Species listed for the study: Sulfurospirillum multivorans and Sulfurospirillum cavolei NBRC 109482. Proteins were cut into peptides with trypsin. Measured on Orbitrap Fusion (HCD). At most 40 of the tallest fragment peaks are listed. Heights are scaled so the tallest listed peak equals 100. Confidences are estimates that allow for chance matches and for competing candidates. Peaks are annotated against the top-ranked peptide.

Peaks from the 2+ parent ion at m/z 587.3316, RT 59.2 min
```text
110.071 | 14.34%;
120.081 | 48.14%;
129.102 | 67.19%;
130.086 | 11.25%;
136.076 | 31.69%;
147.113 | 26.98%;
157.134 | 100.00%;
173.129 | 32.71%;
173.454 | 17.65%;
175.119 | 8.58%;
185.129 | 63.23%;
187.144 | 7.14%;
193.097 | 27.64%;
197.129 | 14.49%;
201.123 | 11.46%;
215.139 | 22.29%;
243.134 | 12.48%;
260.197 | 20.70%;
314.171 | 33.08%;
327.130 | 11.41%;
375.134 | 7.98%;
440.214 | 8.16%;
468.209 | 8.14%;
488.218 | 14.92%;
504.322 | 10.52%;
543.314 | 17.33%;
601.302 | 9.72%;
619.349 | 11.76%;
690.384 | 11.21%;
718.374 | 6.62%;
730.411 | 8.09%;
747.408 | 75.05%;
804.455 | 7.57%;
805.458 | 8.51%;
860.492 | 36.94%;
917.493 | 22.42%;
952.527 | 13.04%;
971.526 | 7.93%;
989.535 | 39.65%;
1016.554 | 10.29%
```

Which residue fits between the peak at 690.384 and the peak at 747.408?
The interval measures 57.024 and matches glycine (G), residue mass 57.021.

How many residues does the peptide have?
11 residues long.

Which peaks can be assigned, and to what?
a2: 157.13
y7: 747.41
y1-H2O: 129.10
b2: 185.13
y9: 989.54
y8: 860.49
b3: 314.17
y1: 147.11
internal-IE-CO: 215.14
y2: 260.20
internal-IE: 243.13
y5: 619.35
y1-NH3: 130.09
y6: 690.38
y4: 504.32
internal-GADM: 375.13
y9-H2O: 971.53

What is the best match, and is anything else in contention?
AIEIGADMIIK [0.99]